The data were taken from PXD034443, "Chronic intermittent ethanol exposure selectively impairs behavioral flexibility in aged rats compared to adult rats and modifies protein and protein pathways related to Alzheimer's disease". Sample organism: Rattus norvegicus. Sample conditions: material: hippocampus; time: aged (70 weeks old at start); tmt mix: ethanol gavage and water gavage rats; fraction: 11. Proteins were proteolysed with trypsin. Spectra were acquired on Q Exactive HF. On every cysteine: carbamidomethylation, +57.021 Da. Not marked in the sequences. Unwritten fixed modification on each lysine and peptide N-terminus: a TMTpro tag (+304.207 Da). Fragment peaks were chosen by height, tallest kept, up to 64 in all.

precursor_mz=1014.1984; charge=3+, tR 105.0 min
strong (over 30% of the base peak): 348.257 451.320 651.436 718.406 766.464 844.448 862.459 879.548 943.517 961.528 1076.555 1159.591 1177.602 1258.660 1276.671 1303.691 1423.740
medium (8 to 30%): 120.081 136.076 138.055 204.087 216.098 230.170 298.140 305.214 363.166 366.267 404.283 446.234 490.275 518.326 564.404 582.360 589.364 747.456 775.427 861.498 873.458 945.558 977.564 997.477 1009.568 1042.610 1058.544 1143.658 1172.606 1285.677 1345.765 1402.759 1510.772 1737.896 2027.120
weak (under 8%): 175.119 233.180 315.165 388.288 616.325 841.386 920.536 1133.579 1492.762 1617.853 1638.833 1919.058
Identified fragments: 451.320 -> y_1 +K; 564.404 -> y_2 +L; 651.436 -> y_3 +S; 766.464 -> y_4 +D; 879.548 -> y_5 +L; 1042.610 -> y_6 +Y; 1143.658 -> y_7 +T; 1303.691 -> y_8 +C; 1402.759 -> y_9 +V; 1617.853 -> y_11 +SQ; 1133.579 -> y_17++; 404.283 -> b_1 +V; 518.326 -> b_2 +N; 589.364 -> b_3 +A; 718.406 -> b_4 +E; 775.427 -> b_5 +G; 862.459 -> b_6 +S; 961.528 -> b_7 +V; 1076.555 -> b_8 +D; 1177.602 -> b_9 +T; 1276.671 -> b_10 +V; 1423.740 -> b_11 +F; 1510.772 -> b_12 +S; 1638.833 -> b_13 +Q; 1737.896 -> b_14 +V; 1285.677 -> y_8-H2O; 844.448 -> b_6-H2O; 943.517 -> b_7-H2O; 1058.544 -> b_8-H2O; 1159.591 -> b_9-H2O; 1258.660 -> b_10-H2O; 1492.762 -> b_12-H2O; 216.098 -> SQ internal; 315.165 -> SQV internal; 363.166 -> FSQ internal; 120.081 -> immonium F; 136.076 -> immonium Y; 305.214 -> whole tag
Suggested sequence: VNAEGSVDTVFSQVCTYLDSLK
Reliability: almost certain, 99%
Calculated monoisotopic mass: 3039.5720 Da
Precursor mass error: +0.5 ppm
Backbone bonds with an ion: 21 of 21
Residues the ladder does not order: none